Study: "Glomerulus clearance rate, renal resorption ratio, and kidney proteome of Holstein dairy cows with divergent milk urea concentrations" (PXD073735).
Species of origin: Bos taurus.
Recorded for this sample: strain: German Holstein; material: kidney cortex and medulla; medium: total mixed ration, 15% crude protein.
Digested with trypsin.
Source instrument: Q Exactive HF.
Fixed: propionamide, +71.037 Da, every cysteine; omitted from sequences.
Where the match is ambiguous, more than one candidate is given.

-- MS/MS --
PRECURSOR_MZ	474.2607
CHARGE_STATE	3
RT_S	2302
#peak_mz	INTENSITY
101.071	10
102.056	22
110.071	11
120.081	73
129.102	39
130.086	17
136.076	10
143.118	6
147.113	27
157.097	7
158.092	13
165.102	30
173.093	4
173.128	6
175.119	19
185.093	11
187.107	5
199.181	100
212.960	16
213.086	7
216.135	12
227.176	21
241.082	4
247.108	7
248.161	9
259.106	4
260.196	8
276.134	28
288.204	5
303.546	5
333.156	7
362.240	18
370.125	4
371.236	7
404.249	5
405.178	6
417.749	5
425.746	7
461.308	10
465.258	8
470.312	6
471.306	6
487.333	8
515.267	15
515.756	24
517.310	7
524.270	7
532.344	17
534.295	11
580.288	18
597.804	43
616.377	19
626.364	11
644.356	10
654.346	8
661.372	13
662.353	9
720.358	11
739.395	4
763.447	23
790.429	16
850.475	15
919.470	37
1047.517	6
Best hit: LIFQEEEAVSKK
Match probability: 99%
Monoisotopic mass: 1419.7609 Da; Explained intensity: 59%; Precursor neutral mass: 1419.760 Da; Stretches of unproven order: S10-K11
Peak annotations: 147.113 y1; 362.240 y3; 461.308 y4; 532.344 y5; 790.429 y7; 919.470 y8; 524.270 y9^2; 597.804 y10^2; 654.346 y11^2; 227.176 b2; 129.102 y1-18; 130.086 y1-17; 644.356 y6-17; 515.267 y9-18^2; 515.756 y9-17^2; 199.181 a2; 187.107 internal VS; 216.135 internal SK; 276.134 internal FQ; 405.178 internal FQE; 101.071 imm Q; 102.056 imm E; 120.081 imm F